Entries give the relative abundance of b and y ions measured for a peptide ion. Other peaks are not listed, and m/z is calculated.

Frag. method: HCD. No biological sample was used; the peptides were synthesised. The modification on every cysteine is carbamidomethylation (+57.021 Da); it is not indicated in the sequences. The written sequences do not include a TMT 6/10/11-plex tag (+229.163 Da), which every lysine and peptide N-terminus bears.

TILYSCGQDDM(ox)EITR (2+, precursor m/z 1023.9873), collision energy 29
175.119;273 y_1 | 331.218;545 b_1 | 389.251;91 y_3 | 444.302;1000 b_2 | 557.386;1000 b_3 |
665.329;727 y_5 | 720.449;727 b_4 | 780.356;545 y_6 | 807.481;273 b_5 | 967.512;273 b_6 |
1152.592;273 b_8 | 1240.493;273 y_10 | 1267.619;545 b_9 | 1327.525;455 y_11 | 1382.646;727 b_10 |
1490.589;545 y_12 | 1603.673;364 y_13

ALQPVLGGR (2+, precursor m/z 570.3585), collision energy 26
175.119;290 y_1 | 289.162;560 y_3 | 301.207;450 b_1 | 402.246;80 y_4 | 414.291;420 b_2 |
542.350;1000 b_3 | 598.367;710 y_6 | 726.426;400 y_7 | 738.471;430 b_5 | 839.510;520 y_8 |
851.555;350 b_6 | 965.598;270 b_8

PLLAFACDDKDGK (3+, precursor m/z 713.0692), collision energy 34
376.276;200 y_1 | 433.297;600 y_2 | 440.307;200 b_2 | 453.295;1000 y_4++ | 510.808;600 y_5++ |
553.391;200 b_3 | 624.428;200 b_4 | 757.390;200 y_9++ | 792.908;400 y_10++ | 849.450;200 y_11++ |
852.955;400 b_11++

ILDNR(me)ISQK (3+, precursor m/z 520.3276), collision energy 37
343.254;100 b_1 | 376.276;80 y_1 | 428.266;30 b_5++ | 456.338;70 b_2 | 494.809;1000 y_6++ |
504.334;60 y_2 | 552.322;30 y_7++ | 571.365;530 b_3 | 591.366;210 y_3 | 608.864;80 y_8++ |
685.408;40 b_4 | 704.450;90 y_4

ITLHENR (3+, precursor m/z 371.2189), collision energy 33
175.119;210 y_1 | 278.135;460 y_4++ | 289.162;440 y_2 | 334.677;20 y_5++ | 343.254;520 b_1 |
347.726;50 b_4++ | 385.201;20 y_6++ | 412.247;20 b_5++ | 418.204;720 y_3 | 444.302;1000 b_2 |
469.269;10 b_6++ | 555.263;390 y_4 | 557.386;400 b_3 | 668.347;40 y_5 | 769.395;60 y_6

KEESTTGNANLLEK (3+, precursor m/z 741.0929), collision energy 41
358.739;80 b_2++ | 376.276;1000 y_1 | 423.260;190 b_3++ | 466.776;120 b_4++ | 505.318;500 y_2 |
517.300;160 b_5++ | 567.824;150 b_6++ | 587.428;70 b_1 | 596.335;240 b_7++ | 618.402;430 y_3 |
645.367;50 y_10++ | 653.356;640 b_8++ | 688.875;230 b_9++ | 731.486;130 y_4 | 745.896;190 b_10++ |
845.529;210 y_5 | 916.567;50 y_6 | 932.545;50 b_4 | 1033.593;100 b_5 | 1087.631;60 y_8 |
1305.705;60 b_8 | 1376.742;40 b_9

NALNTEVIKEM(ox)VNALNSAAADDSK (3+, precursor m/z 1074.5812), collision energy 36
344.213;265 b_1 | 376.276;559 y_1 | 415.250;265 b_2 | 463.308;1000 y_2 | 528.334;353 b_3 |
578.335;471 y_3 | 642.377;177 b_4 | 693.362;235 y_4 | 721.443;323 b_9++ | 743.425;235 b_5 |
764.399;323 y_5 | 785.964;353 b_10++ | 835.436;412 y_6 | 859.482;235 b_11++ | 872.468;294 b_6 |
906.473;235 y_7 | 909.016;118 b_12++ | 966.037;147 b_13++ | 971.536;265 b_7 | 993.505;353 y_8 |
1001.556;206 b_14++ | 1069.562;235 y_16++ | 1084.620;206 b_8 | 1107.548;382 y_9 | 1115.119;118 b_16++ |
1220.632;206 y_10 | 1290.683;88 y_20++ | 1291.669;206 y_11 | 1405.712;206 y_12

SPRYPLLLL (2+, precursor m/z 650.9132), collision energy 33
132.102;30 y_1 | 245.186;270 y_2 | 317.202;180 b_1 | 367.213;110 b_4++ | 415.740;30 b_5++ |
472.282;190 b_6++ | 528.824;720 b_7++ | 568.407;40 y_5 | 570.356;60 b_3 | 585.366;1000 b_8++ |
731.470;20 y_6 | 733.419;40 b_4 | 943.556;80 b_6 | 984.624;140 y_8 | 1056.640;200 b_7 |
1169.724;20 b_8

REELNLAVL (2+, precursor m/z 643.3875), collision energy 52
132.102;80 y_1 | 231.170;60 y_2 | 379.224;170 b_4++ | 386.271;170 b_1 | 436.245;1000 b_5++ |
492.787;50 b_6++ | 515.314;90 b_2 | 528.306;10 b_7++ | 644.357;290 b_3 | 757.441;150 b_4 |
871.484;580 b_5 | 984.568;30 b_6